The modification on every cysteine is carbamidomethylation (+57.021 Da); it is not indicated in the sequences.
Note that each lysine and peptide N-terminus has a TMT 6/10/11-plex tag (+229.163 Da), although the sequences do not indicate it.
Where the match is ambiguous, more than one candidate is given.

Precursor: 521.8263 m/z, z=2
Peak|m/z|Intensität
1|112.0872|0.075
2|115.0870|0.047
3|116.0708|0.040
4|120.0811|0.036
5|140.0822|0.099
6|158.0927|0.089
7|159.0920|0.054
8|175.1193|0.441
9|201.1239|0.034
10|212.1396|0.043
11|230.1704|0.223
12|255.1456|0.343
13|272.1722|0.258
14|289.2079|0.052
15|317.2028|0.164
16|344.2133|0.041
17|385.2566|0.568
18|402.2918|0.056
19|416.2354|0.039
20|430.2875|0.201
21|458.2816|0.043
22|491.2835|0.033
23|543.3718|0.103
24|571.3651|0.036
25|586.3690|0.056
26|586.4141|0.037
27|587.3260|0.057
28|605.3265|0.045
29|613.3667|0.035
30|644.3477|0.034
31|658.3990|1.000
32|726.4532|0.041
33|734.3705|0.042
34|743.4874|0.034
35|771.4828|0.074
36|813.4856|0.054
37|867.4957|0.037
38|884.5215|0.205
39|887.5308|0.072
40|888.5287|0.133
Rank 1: SLLDLPR
Assignment confidence: 0.55
Other possibilities: SILDIPR - 0.40
Assignments, assuming the first: R-NH3 immonium = 112.0872, y1-NH3+ = 158.0927, y1+ = 175.1193, tag ion = 230.1704, y2-NH3+ = 255.1456, y2+ = 272.1722, a1+ = 289.2079, b1+ = 317.2028, y3+ = 385.2566, a2+ = 402.2918, b2+ = 430.2875, b3+ = 543.3718, y5+ = 613.3667, b4+ = 658.3990, y6+ = 726.4532, a5+ = 743.4874, b5+ = 771.4828

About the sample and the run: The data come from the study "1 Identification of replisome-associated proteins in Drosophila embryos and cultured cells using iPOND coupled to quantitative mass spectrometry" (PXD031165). Source species: Drosophila melanogaster. Experimental condition: extract: iPOND streptavidin pull-down of EdU-labelled nascent chromatin; multiplexed conditions: EdU pulse and thymidine chase replicates. Proteolysis was carried out with trypsin. The experiment used HCD for fragmentation.